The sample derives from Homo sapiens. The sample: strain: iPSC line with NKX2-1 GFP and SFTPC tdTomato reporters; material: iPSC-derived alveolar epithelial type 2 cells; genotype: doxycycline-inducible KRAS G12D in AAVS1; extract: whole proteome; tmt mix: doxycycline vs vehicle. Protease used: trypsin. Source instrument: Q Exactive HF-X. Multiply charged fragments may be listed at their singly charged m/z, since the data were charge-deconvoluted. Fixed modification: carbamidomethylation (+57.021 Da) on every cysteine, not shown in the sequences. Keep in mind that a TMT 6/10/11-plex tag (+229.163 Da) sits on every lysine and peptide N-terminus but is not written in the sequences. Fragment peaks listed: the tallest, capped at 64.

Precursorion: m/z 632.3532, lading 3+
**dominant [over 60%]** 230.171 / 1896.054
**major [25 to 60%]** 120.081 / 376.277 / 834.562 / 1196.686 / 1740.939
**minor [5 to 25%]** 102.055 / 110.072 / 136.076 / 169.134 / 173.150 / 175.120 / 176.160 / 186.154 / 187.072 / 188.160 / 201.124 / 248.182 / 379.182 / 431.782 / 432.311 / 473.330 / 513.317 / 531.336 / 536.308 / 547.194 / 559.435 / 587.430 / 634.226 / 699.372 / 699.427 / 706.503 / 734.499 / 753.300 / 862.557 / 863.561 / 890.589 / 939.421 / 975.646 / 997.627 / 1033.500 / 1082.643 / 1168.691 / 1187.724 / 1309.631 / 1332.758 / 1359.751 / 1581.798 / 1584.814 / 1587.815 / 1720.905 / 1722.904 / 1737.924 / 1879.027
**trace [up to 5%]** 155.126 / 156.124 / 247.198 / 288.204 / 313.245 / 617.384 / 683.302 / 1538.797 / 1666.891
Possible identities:
#1 KFQYGNYCK: 0.99
PTMs: only the fixed ones
Calculated monoisotopic mass: 1894.0380 Da
Intensity explained: 48%
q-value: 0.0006
Protein match: 7SK snRNA methylphosphate capping enzyme (MEPCE, Q7L2J0)
Location: 412-420
Taxon: Homo sapiens
Precursor neutral mass: 1894.038 Da
Ions assigned: 120.081 -> immonium F, 136.076 -> immonium Y, 230.171 -> whole tag, 376.277 -> y(1), 431.782 -> b(3)++, 513.317 -> b(4)++, 536.308 -> y(2), 559.435 -> a(1), 587.430 -> b(1), 699.372 -> y(3), 706.503 -> a(2), 734.499 -> b(2), 834.562 -> a(3), 862.557 -> b(3), 1033.500 -> y(6), 1082.643 -> b(5), 1168.691 -> a(6), 1196.686 -> b(6), 1359.751 -> b(7)